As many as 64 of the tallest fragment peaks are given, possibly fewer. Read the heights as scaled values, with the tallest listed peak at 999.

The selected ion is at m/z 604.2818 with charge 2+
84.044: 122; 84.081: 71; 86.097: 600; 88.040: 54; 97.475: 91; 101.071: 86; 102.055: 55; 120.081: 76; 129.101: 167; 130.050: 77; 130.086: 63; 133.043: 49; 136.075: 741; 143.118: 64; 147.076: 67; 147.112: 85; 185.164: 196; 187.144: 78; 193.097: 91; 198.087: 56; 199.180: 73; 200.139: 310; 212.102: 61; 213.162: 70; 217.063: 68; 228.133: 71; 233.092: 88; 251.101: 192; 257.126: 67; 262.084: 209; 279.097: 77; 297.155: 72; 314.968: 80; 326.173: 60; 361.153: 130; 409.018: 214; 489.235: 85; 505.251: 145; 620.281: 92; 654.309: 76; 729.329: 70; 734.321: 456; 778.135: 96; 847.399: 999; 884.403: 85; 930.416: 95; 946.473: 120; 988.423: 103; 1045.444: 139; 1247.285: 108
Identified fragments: no assignments
Assignment: not identified
Measured neutral mass: 1206.549 Da

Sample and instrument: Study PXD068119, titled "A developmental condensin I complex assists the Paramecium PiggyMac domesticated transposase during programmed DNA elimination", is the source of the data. The sample was obtained from Paramecium tetraurelia. For digestion, trypsin was used. Instrument used: timsTOF Pro 2.